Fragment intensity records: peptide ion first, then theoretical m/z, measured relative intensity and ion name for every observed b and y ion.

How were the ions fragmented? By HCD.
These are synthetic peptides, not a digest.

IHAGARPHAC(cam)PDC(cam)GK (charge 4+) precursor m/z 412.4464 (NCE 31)
[147.113] 188 = y1
[204.134] 323 = y2
[251.150] 516 = b2
[280.824] 128 = b8³⁺
[288.626] 228 = y5²⁺
[304.503] 41 = b9³⁺
[322.187] 74 = b3
[364.165] 770 = y3
[368.641] 45 = y6²⁺
[420.733] 340 = b8²⁺
[456.252] 142 = b9²⁺
[466.212] 196 = y13³⁺
[479.192] 212 = y4
[511.898] 541 = y14³⁺
[536.267] 55 = b10²⁺
[576.245] 999 = y5
[663.296] 179 = y12²⁺
[698.814] 299 = y13²⁺
[736.275] 173 = y6

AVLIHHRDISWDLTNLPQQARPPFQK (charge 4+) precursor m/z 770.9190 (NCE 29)
[147.113] 332 = y1
[171.113] 470 = b2
[284.197] 503 = b3
[471.767] 219 = b8²⁺
[528.309] 132 = b9²⁺
[534.340] 109 = b5
[571.825] 189 = b10²⁺
[598.830] 999 = y10²⁺
[616.345] 415 = y5
[655.372] 125 = y11²⁺
[712.394] 152 = y12²⁺
[722.378] 778 = b12²⁺
[770.410] 451 = b20³⁺
[778.920] 332 = b13²⁺
[819.460] 270 = y14²⁺
[829.444] 193 = b14²⁺
[843.484] 246 = y7
[849.779] 217 = y21³⁺
[876.973] 194 = y15²⁺
[886.466] 929 = b15²⁺
[895.465] 445 = y22³⁺
[943.008] 538 = b16²⁺
[971.542] 423 = y8
[1196.653] 558 = y10

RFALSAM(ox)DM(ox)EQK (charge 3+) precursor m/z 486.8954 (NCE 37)
[138.089] 9 = y2²⁺
[147.113] 259 = y1
[275.171] 169 = y2
[288.169] 13 = b5²⁺
[304.177] 186 = b2
[375.214] 999 = b3
[404.214] 101 = y3
[488.298] 773 = b4
[551.249] 166 = y4
[575.330] 662 = b5
[646.367] 640 = b6
[666.276] 257 = y5
[793.403] 21 = b7
[813.312] 104 = y6
[884.349] 15 = y7
[908.429] 73 = b8

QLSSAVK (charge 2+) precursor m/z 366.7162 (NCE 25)
[147.113] 498 = y1
[242.150] 50 = b2
[246.145] 56 = y5²⁺
[246.181] 170 = y2
[317.218] 170 = y3
[404.250] 293 = y4
[491.282] 999 = y5
[604.366] 42 = y6

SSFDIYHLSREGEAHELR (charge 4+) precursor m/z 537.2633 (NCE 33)
[175.071] 315 = b2
[175.119] 168 = y1
[277.656] 77 = y4²⁺
[288.203] 296 = y2
[313.174] 74 = y5²⁺
[395.199] 37 = y10³⁺
[417.246] 116 = y3
[432.893] 38 = y11³⁺
[437.167] 63 = b4
[478.580] 434 = y12³⁺
[532.934] 522 = y13³⁺
[548.778] 56 = y9²⁺
[554.305] 59 = y4
[570.629] 381 = y14³⁺
[592.294] 295 = y10²⁺
[608.971] 818 = y15³⁺
[625.342] 59 = y5
[648.836] 538 = y11²⁺
[657.994] 999 = y16³⁺
[687.005] 243 = y17³⁺
[717.366] 539 = y12²⁺
[798.898] 420 = y13²⁺
[855.440] 133 = y14²⁺
[912.953] 126 = y15²⁺

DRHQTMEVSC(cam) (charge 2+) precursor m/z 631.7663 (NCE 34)
[179.048] 999 = y1
[266.081] 792 = y2
[272.135] 62 = b2
[319.654] 255 = b5²⁺
[365.149] 42 = y3
[385.174] 138 = b6²⁺
[409.194] 69 = b3
[449.695] 722 = b7²⁺
[499.230] 112 = b8²⁺
[537.253] 105 = b4
[542.746] 45 = b9²⁺
[638.300] 96 = b5
[769.341] 116 = b6
[898.384] 565 = b7
[997.452] 153 = b8
[1084.484] 73 = b9

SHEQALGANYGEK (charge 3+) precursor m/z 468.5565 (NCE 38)
[147.113] 467 = y1
[225.098] 834 = b2
[276.155] 102 = y2
[333.177] 595 = y3
[354.141] 480 = b3
[482.199] 843 = b4
[496.240] 439 = y4
[553.237] 999 = b5
[610.283] 380 = y5
[681.320] 169 = y6
[723.342] 99 = b7
[738.342] 851 = y7

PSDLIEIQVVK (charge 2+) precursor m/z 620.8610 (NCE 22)
[147.113] 383 = y1
[185.092] 497 = b2
[246.181] 187 = y2
[300.119] 611 = b3
[345.250] 109 = y3
[413.203] 999 = b4
[473.308] 276 = y4
[526.287] 745 = b5
[528.819] 106 = y9²⁺
[586.392] 230 = y5
[655.330] 226 = b6
[768.414] 213 = b7
[828.519] 733 = y7
[941.603] 179 = y8
[995.541] 97 = b9
[1056.630] 423 = y9
[1094.609] 134 = b10
[1143.662] 296 = y10

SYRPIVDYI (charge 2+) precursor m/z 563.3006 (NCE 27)
[132.102] 244 = y1
[251.103] 153 = b2
[295.165] 180 = y2
[407.204] 89 = b3
[416.222] 65 = b7²⁺
[497.753] 44 = b8²⁺
[617.341] 122 = b5
[716.409] 214 = b6
[719.397] 19 = y6
[831.436] 999 = b7
[875.499] 22 = y7
[994.499] 437 = b8

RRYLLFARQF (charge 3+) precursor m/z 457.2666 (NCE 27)
[157.108] 83 = b2²⁺
[166.086] 409 = y1
[295.182] 140 = b4²⁺
[334.679] 155 = y5²⁺
[351.724] 136 = b5²⁺
[425.258] 250 = b6²⁺
[450.246] 113 = y3
[460.777] 284 = b7²⁺
[521.283] 600 = y4
[538.827] 300 = b8²⁺
[668.352] 999 = y5
[781.436] 217 = y6
[894.520] 105 = y7
[1057.583] 116 = y8

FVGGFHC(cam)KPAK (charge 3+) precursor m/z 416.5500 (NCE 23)
[147.113] 43 = y1
[247.144] 90 = b2
[315.203] 27 = y3
[370.697] 24 = y6²⁺
[472.742] 26 = y8²⁺
[501.253] 999 = y9²⁺
[550.787] 234 = y10²⁺
[603.328] 25 = y5

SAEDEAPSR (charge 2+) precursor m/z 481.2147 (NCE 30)
[159.076] 764 = b2
[175.119] 343 = y1
[262.151] 80 = y2
[288.119] 164 = b3
[359.204] 922 = y3
[402.180] 27 = y7²⁺
[403.146] 71 = b4
[430.241] 748 = y4
[559.283] 577 = y5
[674.310] 999 = y6
[803.353] 907 = y7

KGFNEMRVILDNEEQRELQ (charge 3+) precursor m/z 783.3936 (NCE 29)
[147.076] 365 = y1
[186.124] 84 = b2
[260.160] 102 = y2
[333.192] 61 = b3
[389.203] 8 = y3
[432.213] 107 = b7²⁺
[447.235] 13 = b4
[481.747] 97 = b8²⁺
[538.289] 227 = b9²⁺
[545.304] 53 = y4
[576.278] 42 = b5
[594.832] 140 = b10²⁺
[652.345] 454 = b11²⁺
[673.363] 201 = y5
[707.318] 16 = b6
[709.366] 85 = b12²⁺
[773.888] 148 = b13²⁺
[802.405] 193 = y6
[821.431] 41 = y13²⁺
[838.409] 87 = b14²⁺
[886.952] 196 = y14²⁺
[902.438] 17 = b15²⁺
[931.448] 71 = y7
[951.473] 102 = y15²⁺
[962.488] 22 = b8
[980.489] 16 = b16²⁺
[1008.494] 223 = y16²⁺
[1045.010] 65 = b17²⁺
[1045.491] 356 = y8
[1075.572] 31 = b9
[1082.029] 242 = y17²⁺
[1101.552] 168 = b18²⁺
[1110.539] 999 = y18²⁺
[1160.518] 133 = y9
[1188.656] 14 = b10
[1273.602] 70 = y10
[1303.683] 24 = b11
[1386.686] 15 = y11

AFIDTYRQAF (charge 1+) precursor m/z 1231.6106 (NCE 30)
[219.113] 75 = b2
[237.123] 29 = y2
[332.197] 34 = b3
[365.182] 35 = y3
[447.224] 37 = b4
[521.283] 58 = y4
[548.271] 102 = b5
[684.346] 48 = y5
[711.335] 37 = b6
[785.394] 999 = y6
[867.436] 237 = b7
[900.421] 49 = y7
[995.495] 66 = b8
[1013.505] 34 = y8
[1066.532] 91 = b9